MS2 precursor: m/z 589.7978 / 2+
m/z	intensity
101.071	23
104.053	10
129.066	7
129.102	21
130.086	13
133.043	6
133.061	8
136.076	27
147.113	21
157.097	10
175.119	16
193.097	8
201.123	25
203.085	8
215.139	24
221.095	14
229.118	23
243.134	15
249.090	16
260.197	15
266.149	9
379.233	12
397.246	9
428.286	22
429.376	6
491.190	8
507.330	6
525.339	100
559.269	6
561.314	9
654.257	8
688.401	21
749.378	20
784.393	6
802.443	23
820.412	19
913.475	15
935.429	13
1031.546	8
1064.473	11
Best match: M(ox)TQNYPPAIK (very strong, 99%)
Formula: C52H83N13O16S; Calculated monoisotopic mass: 1177.5801 Da; Explained intensity: 60%; Cleavages seen: 8 of 9; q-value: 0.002; Observed mass: 1177.581 Da; Termini: one end was not made by the enzyme
Assignments: y1 (147.113) | y2 (260.197) | y4 (428.286) | y5 (525.339) | y6 (688.401) | y7 (802.443) | y9 (1031.546) | b2 (249.090) | b4 (491.190) | b5 (654.257) | y1-H2O (129.102) | y1-NH3 (130.086) | y8-NH3 (913.475) | a2 (221.095) | PPA internal (266.149) | PPAI internal (379.233) | immonium Q (101.071) | immonium M (104.053) | immonium Y (136.076)

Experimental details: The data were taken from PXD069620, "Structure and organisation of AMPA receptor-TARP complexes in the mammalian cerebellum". In terms of species, the sample is from Sus scrofa domesticus. Sample conditions: material: cerebellar synaptosome AMPA receptor complexes; treatment: GluA4 nanobody (Nb74) pull-down. For digestion, trypsin was used. Instrument: Q Exactive Plus (fragmentation by HCD).